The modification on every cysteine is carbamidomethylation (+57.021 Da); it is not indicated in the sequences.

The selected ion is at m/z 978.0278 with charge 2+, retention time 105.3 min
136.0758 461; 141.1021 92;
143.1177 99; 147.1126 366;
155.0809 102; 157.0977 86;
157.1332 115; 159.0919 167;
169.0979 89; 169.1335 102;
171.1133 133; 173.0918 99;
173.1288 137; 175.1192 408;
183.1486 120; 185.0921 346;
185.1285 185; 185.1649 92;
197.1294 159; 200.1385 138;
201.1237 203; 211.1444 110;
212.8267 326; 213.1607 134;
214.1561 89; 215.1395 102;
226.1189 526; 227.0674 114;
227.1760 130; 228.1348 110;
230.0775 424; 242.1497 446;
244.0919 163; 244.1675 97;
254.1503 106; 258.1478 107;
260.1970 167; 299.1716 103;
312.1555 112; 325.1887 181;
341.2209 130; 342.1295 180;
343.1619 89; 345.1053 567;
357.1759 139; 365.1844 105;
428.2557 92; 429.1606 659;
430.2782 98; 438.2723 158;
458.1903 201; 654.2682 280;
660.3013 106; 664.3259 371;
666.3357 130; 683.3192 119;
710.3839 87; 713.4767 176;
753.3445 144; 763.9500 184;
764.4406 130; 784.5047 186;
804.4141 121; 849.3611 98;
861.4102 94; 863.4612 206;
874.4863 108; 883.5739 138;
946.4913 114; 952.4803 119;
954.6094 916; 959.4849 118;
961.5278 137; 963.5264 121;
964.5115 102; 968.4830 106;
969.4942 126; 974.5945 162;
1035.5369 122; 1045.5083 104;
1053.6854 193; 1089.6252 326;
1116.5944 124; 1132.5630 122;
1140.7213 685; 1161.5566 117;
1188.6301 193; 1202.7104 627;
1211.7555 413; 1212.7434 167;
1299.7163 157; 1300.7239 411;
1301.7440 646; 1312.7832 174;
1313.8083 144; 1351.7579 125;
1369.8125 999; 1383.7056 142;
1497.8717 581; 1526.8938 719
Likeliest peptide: NDDIQGTASVAVAGILAALR
Estimated probability: 0.65
Competing matches: NDDIQGTASVAVAGLLAALR (0.35)
These differ only by I and L, which have the same mass.
Measured neutral mass: 1954.041 Da
Annotation under the best match: y1 175.1192; y4 430.2782; y7 713.4767; y8 784.5047; y9 883.5739; y10 954.6094; y11 1053.6854; y12 1140.7213; y13 1211.7555; y14 1312.7832; y15 1369.8125; y16 1497.8717; b2 230.0775; b3 345.1053; b4 458.1903; int VAG 228.1348; int AVA 242.1497; int ASV 258.1478; int IQG 299.1716; int VAVA 341.2209; int DIQ 357.1759

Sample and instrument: Sampled organism(s): Homo sapiens. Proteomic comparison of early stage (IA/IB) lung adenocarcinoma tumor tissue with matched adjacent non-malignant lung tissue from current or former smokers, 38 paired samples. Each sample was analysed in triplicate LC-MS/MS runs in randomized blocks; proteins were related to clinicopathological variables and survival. Experimental condition: material: lung tissue; clinical group: lung adenocarcinoma tumor; method: nanoLC-MS/MS, Q Exactive Plus, data-dependent, label-free. Frag. method: HCD.